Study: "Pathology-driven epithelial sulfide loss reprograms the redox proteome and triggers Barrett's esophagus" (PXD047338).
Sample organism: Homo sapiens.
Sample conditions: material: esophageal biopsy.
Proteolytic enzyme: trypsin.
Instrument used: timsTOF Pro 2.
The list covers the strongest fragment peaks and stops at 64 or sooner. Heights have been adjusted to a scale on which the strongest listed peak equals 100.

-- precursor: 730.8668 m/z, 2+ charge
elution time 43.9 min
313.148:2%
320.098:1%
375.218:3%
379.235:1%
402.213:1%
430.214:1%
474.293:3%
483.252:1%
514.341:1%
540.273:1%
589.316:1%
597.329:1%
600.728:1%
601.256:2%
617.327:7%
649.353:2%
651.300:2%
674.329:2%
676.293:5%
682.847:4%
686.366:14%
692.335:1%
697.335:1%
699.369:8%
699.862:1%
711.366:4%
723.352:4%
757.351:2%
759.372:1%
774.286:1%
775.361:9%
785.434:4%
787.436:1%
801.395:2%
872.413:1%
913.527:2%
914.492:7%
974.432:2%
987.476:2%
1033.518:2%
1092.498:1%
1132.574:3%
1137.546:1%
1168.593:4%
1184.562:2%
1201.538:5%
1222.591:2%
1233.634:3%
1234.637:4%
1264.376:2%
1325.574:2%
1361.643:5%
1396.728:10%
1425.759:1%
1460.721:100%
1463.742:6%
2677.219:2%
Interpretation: VEGDM(+15.99)KVPDVDIK
Confidence: confident, 99%
Modified residues: oxidation on M5 | Formula: C62H105N15O23S | Precursor mass error: -2.6 ppm | Matched intensity: 59% | Bond coverage: 8 of 12 | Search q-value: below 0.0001 | Protein match: Neuroblast differentiation-associated protein AHNAK (AHNAK, Q09666) | Protein positions: 3116-3128 | Taxon: Homo sapiens | Observed mass: 1459.719 Da
Peak assignments:
* 375.22 = y3
* 474.29 = y4
* 589.32 = y5
* 676.29 = b6
* 686.37 = y6
* 711.37 = b7-CH4SO
* 757.35 = b7-H2O
* 775.36 = b7
* 785.43 = y7
* 872.41 = b8
* 913.53 = y8
* 1201.54 = b11
* 1361.64 = y12
* 1460.72 = prec